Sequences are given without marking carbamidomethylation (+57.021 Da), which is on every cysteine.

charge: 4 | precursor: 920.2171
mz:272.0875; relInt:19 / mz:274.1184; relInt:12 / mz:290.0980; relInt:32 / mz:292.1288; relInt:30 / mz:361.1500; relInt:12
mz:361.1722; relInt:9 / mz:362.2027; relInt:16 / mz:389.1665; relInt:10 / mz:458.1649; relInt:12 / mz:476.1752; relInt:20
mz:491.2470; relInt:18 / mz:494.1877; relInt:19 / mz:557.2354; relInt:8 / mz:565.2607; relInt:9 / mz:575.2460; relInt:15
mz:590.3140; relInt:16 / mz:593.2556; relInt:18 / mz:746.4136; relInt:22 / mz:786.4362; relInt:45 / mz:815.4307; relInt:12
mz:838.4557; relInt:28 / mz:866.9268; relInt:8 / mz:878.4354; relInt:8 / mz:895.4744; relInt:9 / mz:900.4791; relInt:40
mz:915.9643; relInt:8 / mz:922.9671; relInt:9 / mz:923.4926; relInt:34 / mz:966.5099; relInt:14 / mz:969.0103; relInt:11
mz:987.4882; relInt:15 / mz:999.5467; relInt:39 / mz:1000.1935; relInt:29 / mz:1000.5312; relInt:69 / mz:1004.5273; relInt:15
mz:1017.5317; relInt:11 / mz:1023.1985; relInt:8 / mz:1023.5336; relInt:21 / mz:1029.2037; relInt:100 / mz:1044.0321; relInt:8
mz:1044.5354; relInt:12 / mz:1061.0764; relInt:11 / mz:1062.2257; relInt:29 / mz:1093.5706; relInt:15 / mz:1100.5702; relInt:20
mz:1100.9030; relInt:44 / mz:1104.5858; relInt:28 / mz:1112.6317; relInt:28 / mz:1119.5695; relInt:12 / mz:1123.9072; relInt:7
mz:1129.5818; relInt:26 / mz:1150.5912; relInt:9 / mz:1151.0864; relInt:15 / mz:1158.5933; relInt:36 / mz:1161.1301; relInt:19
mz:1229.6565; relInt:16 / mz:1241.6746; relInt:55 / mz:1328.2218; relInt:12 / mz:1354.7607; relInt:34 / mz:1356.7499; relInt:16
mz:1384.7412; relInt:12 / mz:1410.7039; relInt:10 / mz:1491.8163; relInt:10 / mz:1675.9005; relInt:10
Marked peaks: y4 = 362.20; y5 = 491.25; y6 = 590.31; y8 = 786.44; y9 = 900.48; y10 = 999.55; y11 = 1112.63; y12 = 1241.67; y13 = 1354.76; y14 = 1491.82; y14 2+ = 746.41; y16 = 1675.90; y16 2+ = 838.46; y17 2+ = 895.47; y18 2+ = 969.01; y19 2+ = 1004.53; y20 2+ = 1061.08; y21 2+ = 1104.59; y22 2+ = 1161.13; y23 2+ = 1229.66; y27 2+ = 1384.74; y27 3+ = 923.49; y28 3+ = 966.51; y29 3+ = 1000.19; y30 3+ = 1029.20; y31 3+ = 1062.23; y32 3+ = 1100.57; y33 3+ = 1129.58; y34 3+ = 1158.59; b3 = 292.13; b5 = 494.19; b6 = 593.26; b3-H2O = 274.12; b4-H2O = 361.15; b5-H2O = 476.18; b6-H2O = 575.25; a6 = 565.26; p-NH3 4+ = 915.96; SSD-H2O internal = 272.09; SSD internal = 290.10; SSDV internal = 389.17; y29 3+ iso1 = 1000.53; y32 3+ iso1 = 1100.90
ID: GFSSDVSTEGGPVHLSLAFNPSHLEIVNPVVEGSAK
Estimated probability: 0.99
Modifications: none
Theoretical neutral mass: 3676.8373 Da
Error: +0.5 ppm
Matched intensity: 82%
Cleavages seen: 26 of 35
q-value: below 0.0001
Source protein: 2-oxoglutarate dehydrogenase E1 component (odhA, Q59106)
Species: Cupriavidus necator
Neutral mass: 3676.839 Da

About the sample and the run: Species: Cupriavidus necator H16. Experimental condition: strain: H16 (DSM 428); genome: GCA_000009285.2; material: whole cells; setting: chemostat steady state; medium: minimal medium, ammonium limitation (fructose carbon source); dilution rate: 0.20 per hour. The enzyme used for digestion was trypsin. Spectra were recorded on Q Exactive HF using HCD fragmentation.